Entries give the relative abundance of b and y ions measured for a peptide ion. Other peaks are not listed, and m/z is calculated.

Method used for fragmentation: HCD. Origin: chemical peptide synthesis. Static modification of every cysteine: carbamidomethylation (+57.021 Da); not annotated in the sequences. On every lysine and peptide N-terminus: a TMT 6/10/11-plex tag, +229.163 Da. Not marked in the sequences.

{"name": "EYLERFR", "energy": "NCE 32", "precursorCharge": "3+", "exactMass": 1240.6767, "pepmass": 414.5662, "peak_list": [[883.478, 2, "y6"], [764.403, 10, "b4"], [720.415, 2, "y5"], [635.360, 24, "b3"], [534.290, 10, "b6 2+"], [522.276, 100, "b2"], [478.288, 4, "y3"], [460.756, 28, "b5 2+"], [442.243, 47, "y6 2+"], [360.711, 5, "y5 2+"], [359.213, 65, "b1"], [322.187, 28, "y2"], [304.169, 6, "y4 2+"], [239.648, 40, "y3 2+"], [175.119, 36, "y1"]]}

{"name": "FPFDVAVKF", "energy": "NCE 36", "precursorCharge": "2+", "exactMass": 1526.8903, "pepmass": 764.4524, "peak_list": [[1151.666, 100, "y8"], [1054.613, 13, "y7"], [1005.561, 17, "b7"], [907.545, 21, "y6"], [906.492, 26, "b6"], [835.455, 16, "b5"], [792.518, 42, "y5"], [736.387, 45, "b4"], [693.450, 28, "y4"], [681.913, 14, "b8 2+"], [622.413, 23, "y3"], [621.360, 3, "b3"], [576.337, 2, "y8 2+"], [523.344, 36, "y2"], [474.291, 3, "b2"], [377.239, 80, "b1"]]}

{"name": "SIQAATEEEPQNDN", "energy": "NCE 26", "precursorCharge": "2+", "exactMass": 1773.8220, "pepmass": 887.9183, "peak_list": [[1413.706, 4, "b11"], [1188.595, 81, "b9"], [1075.417, 1, "y9"], [1059.552, 18, "b8"], [930.509, 13, "b7"], [845.327, 1, "y7"], [801.467, 11, "b6"], [716.285, 6, "y6"], [700.419, 16, "b5"], [629.382, 8, "b4"], [587.242, 100, "y5"], [558.345, 7, "b3"], [490.189, 2, "y4"], [430.286, 4, "b2"], [362.131, 11, "y3"], [248.088, 2, "y2"], [133.061, 1, "y1"]]}

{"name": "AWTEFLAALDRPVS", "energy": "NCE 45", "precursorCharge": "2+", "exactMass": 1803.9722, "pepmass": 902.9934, "peak_list": [[1318.700, 2, "y12"], [1217.652, 1, "y11"], [1119.604, 3, "b8"], [1088.610, 3, "y10"], [1048.567, 8, "b7"], [977.529, 11, "b6"], [941.541, 3, "y9"], [864.445, 34, "b5"], [828.457, 4, "y8"], [757.420, 3, "y7"], [717.377, 51, "b4"], [686.383, 2, "y6"], [588.334, 20, "b3"], [573.299, 3, "y5"], [487.287, 28, "b2"], [458.272, 45, "y4"], [302.171, 17, "y3"], [301.207, 100, "b1"], [205.118, 4, "y2"]]}

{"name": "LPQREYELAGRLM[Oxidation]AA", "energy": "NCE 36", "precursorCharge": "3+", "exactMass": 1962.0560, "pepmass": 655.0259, "peak_list": [[818.455, 20, "y8"], [810.912, 10, "y14 2+"], [705.371, 20, "y7"], [693.883, 10, "b10 2+"], [665.372, 30, "b9 2+"], [629.853, 20, "b8 2+"], [573.311, 50, "b7 2+"], [568.366, 20, "b3"], [427.258, 20, "b5 2+"], [362.737, 30, "b4 2+"], [343.254, 100, "b1"], [161.092, 20, "y2"]]}

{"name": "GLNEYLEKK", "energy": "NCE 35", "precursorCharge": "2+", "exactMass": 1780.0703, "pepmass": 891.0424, "peak_list": [[1405.809, 9, "b8"], [1381.809, 21, "y7"], [1267.766, 12, "y6"], [1138.724, 31, "y5"], [1048.551, 42, "b7"], [975.660, 39, "y4"], [919.509, 44, "b6"], [862.576, 48, "y3"], [806.425, 54, "b5"], [747.950, 11, "y8 2+"], [733.534, 75, "y2"], [703.408, 23, "b8 2+"], [691.408, 12, "y7 2+"], [643.361, 80, "b4"], [569.865, 24, "y5 2+"], [514.319, 43, "b3"], [488.334, 9, "y4 2+"], [400.276, 43, "b2"], [376.276, 100, "y1"], [287.192, 62, "b1"]]}

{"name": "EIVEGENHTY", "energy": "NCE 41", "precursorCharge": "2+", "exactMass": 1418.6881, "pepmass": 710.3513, "peak_list": [[1000.515, 72, "b7"], [886.472, 91, "b6"], [757.429, 62, "b5"], [700.408, 75, "b4"], [619.814, 3, "b9 2+"], [571.365, 81, "b3"], [569.291, 3, "b8 2+"], [472.297, 100, "b2"], [420.188, 5, "y3"], [359.213, 84, "b1"], [283.129, 6, "y2"], [182.081, 7, "y1"]]}

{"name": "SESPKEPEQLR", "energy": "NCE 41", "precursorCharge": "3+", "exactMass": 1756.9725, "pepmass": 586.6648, "peak_list": [[1342.725, 1, "b8"], [1225.710, 6, "y8"], [1128.657, 2, "y7"], [1116.630, 2, "b6"], [987.588, 1, "b5"], [792.438, 27, "b10 2+"], [771.400, 13, "y6"], [735.896, 33, "b9 2+"], [721.396, 12, "y10 2+"], [671.866, 61, "b8 2+"], [656.875, 30, "y9 2+"], [642.357, 98, "y5"], [613.359, 28, "y8 2+"], [607.345, 8, "b7 2+"], [564.832, 2, "y7 2+"], [558.819, 100, "b6 2+"], [533.277, 41, "b3"], [494.297, 45, "b5 2+"], [446.245, 43, "b2"], [416.262, 34, "y3"], [317.202, 18, "b1"], [288.203, 9, "y2"], [175.119, 84, "y1"]]}

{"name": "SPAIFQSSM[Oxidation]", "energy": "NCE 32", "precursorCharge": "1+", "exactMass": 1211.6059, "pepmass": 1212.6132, "peak_list": [[1047.567, 20, "b8"], [960.535, 30, "b7"], [896.418, 9, "y8"], [873.503, 60, "b6"], [745.445, 67, "b5"], [615.244, 4, "y5"], [598.376, 100, "b4"], [485.292, 64, "b3"], [468.176, 2, "y4"], [414.255, 2, "b2"], [340.117, 3, "y3"], [317.202, 49, "b1"], [253.085, 2, "y2"], [166.053, 3, "y1"]]}

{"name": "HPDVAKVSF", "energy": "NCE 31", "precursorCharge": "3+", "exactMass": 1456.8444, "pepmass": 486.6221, "peak_list": [[994.577, 3, "y7"], [879.550, 11, "y6"], [780.482, 31, "y5"], [709.445, 25, "y4"], [678.377, 8, "b4"], [646.890, 6, "b8 2+"], [603.374, 18, "b7 2+"], [579.309, 31, "b3"], [553.840, 59, "b6 2+"], [546.319, 4, "y8 2+"], [375.211, 23, "b5 2+"], [367.229, 82, "b1"], [339.692, 35, "b4 2+"], [290.158, 100, "b3 2+"], [253.118, 17, "y2"], [232.645, 3, "b2 2+"], [184.118, 3, "b1 2+"], [166.086, 17, "y1"]]}